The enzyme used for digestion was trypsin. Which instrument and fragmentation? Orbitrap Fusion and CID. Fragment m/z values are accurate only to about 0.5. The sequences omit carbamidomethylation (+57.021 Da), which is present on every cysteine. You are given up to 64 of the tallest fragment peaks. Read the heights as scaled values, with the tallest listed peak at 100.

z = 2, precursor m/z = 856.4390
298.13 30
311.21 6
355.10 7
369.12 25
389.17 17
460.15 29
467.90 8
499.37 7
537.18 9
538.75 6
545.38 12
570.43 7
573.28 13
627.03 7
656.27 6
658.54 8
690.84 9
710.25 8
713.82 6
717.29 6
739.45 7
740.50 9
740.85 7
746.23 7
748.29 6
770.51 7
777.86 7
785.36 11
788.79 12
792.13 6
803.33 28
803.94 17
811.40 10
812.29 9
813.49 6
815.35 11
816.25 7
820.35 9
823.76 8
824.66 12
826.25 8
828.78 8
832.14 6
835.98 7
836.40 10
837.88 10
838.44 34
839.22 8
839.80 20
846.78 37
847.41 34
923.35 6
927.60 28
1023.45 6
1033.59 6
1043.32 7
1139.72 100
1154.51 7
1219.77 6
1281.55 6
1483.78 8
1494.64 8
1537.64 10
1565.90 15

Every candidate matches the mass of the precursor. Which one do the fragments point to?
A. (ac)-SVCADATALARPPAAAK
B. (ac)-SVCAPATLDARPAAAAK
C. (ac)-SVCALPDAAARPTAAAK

C, that is, (ac)-SVCALPDAAARPTAAAK.

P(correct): 99%
Ions assigned: y12 (1139.72), p-H2O^2 (847.41), b8-H2O (838.44), b4 (460.15), y10 (927.60), b3 (389.17), b16 or y16-NH3 (1565.90), b5 (573.28), a5 (545.38), b7 or y8 (785.36), y15 (1483.78), b15 (1494.64), y12^2 (570.43), y13^2 (627.03), b11 (1154.51), y16^2 (792.13)